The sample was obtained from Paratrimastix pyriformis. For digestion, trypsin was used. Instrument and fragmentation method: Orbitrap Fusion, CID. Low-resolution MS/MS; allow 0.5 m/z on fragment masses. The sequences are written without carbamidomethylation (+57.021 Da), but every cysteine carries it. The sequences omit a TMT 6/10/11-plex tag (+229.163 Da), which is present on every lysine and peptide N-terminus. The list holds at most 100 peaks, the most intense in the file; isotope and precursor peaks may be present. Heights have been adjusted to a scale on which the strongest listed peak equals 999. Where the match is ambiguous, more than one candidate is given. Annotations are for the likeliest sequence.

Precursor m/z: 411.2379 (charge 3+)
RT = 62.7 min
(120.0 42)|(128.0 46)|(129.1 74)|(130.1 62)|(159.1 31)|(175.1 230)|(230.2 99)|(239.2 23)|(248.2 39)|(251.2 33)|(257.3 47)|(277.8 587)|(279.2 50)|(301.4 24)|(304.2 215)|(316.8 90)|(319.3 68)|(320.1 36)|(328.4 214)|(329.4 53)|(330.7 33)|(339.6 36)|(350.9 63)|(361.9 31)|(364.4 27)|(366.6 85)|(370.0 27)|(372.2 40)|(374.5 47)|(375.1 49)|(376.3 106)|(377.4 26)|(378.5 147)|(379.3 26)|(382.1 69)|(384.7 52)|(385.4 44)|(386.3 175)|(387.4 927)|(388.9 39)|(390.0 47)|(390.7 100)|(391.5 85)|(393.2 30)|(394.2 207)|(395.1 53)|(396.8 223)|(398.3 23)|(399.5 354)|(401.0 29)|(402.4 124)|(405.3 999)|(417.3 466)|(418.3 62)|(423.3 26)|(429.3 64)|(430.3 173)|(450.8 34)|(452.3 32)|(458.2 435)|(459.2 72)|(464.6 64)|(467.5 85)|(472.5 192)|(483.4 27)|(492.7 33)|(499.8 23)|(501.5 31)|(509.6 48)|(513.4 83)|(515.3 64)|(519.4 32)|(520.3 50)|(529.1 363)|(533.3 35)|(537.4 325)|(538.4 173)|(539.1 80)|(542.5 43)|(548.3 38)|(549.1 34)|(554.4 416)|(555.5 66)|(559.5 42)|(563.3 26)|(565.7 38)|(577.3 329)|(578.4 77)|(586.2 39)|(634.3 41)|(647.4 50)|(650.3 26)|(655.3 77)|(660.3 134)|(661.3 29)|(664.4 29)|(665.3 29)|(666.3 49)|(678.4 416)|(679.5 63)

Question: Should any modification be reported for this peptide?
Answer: The answer is no.

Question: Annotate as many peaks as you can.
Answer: y1 +R at 175.1, y2 +E at 304.2, y3 +L at 417.3, y4 +H at 554.4, y4²⁺ at 277.8, y5 +T at 655.3, y5²⁺ at 328.4, b2 +VT at 430.3, b3 +F at 577.3, b4 +T at 678.4, b7²⁺ +HLE at 529.1, b5-H2O²⁺ at 399.5, prec-H2O³⁺ at 405.3, imm(F) at 120.0, y3 M+1 at 418.3, y4 M+1 at 555.5, b3 M+1 at 578.4, b4 M+1 at 679.5

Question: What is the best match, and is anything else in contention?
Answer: VTFTHLER
Probability correct: 99%

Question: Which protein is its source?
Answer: ABC3 transporter permease C-terminal domain-containing protein (PAPYR_3178, A0ABQ8UQ25), residues 502 to 509 (shared; other genes: 2).

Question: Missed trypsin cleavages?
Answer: No missed cleavages.

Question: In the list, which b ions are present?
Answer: b2, b3, b4 and b7.